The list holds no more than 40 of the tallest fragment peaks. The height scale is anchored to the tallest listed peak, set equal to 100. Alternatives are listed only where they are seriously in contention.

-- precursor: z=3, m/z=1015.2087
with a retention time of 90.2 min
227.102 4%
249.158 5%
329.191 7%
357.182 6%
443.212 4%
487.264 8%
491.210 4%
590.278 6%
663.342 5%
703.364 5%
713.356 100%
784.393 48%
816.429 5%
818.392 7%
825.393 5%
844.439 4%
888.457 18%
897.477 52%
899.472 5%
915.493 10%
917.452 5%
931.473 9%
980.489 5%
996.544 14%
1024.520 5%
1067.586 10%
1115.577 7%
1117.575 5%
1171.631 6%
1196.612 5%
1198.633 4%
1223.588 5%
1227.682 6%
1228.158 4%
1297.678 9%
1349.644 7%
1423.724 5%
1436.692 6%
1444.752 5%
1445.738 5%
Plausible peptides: {"VVEDFIDITTPLKQFTEAVLAPEGTPGR": "very high, 99%"}
Elemental formula: C138H219N33O44; Monoisotopic mass: 3042.5914 Da; Cleavages seen: 15 of 27; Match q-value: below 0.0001; Order not shown by the fragments: V1-D4, T9-Q14, P22-E23, G24-T25, P26-R28
Labelled peaks: y3 +PGR (329.191); y5 +GT (487.264); y7 +PE (713.356); y7++ (357.182); y8 +A (784.393); y9 +L (897.477); y10 +V (996.544); y11 +A (1067.586); y12 +E (1196.612); y13 +T (1297.678); y14 +F (1444.752); b4 (443.212); b5 +F (590.278); b6 +I (703.364); b7 +D (818.392); b8 +I (931.473); b18++ (1024.520); b16-H2O++ (915.493); b17-NH3++ (980.489); int. PE (227.102); int. VEDF (491.210)

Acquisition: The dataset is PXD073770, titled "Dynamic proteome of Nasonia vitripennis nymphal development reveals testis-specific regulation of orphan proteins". The origin of the sample is Nasonia vitripennis. Cleavage enzyme: trypsin. Measured on Q Exactive HF.